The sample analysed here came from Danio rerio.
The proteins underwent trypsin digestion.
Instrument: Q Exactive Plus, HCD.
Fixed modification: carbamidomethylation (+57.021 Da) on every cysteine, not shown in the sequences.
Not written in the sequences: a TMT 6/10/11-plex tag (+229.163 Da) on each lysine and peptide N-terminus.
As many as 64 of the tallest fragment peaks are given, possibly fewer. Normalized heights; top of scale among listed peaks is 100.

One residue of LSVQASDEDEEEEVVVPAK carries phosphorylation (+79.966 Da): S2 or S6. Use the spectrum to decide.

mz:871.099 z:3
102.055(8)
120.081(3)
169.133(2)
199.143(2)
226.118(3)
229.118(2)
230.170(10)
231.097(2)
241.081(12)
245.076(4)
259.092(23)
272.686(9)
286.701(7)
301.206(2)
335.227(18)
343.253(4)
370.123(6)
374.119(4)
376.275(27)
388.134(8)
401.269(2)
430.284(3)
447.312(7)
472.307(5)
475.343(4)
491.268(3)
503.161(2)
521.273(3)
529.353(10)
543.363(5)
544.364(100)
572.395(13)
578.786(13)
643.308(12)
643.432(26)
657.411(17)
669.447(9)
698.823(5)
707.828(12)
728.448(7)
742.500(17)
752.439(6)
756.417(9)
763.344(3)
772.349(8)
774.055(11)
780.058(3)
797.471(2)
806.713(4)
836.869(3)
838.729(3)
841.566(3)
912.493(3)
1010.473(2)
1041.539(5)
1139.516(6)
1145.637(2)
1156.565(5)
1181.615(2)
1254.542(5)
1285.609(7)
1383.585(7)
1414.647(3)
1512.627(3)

S6 is the site: LSVQAS[Phospho]DEDEEEEVVVPAK. Putting the modification on S6 matches b3 at 529.353, b4 at 657.411 and b5 at 728.448; putting it on S2 does not.

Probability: 0.99
Peak assignments: 376.275 y1 | 447.312 y2 | 544.364 y3 | 272.686 y3^2+ | 643.432 y4 | 742.500 y5 | 841.566 y6 | 343.253 b1 | 430.284 b2 | 529.353 b3 | 657.411 b4 | 728.448 b5 | 1010.473 b7 | 1139.516 b8 | 1254.542 b9 | 1383.585 b10 | 1512.627 b11 | 797.471 b6-H3PO4 | 912.493 b7-H3PO4 | 1041.539 b8-H3PO4 | 1156.565 b9-H3PO4 | 1285.609 b10-H3PO4 | 1414.647 b11-H3PO4 | 199.143 int VV | 229.118 int EV | 231.097 int EE-CO | 241.081 int EE-H2O | 245.076 int DE | 259.092 int EE | 370.123 int EEE-H2O | 374.119 int EDE | 388.134 int EEE | 503.161 int EDEE | 102.055 imm(E) | 230.170 cleaved tag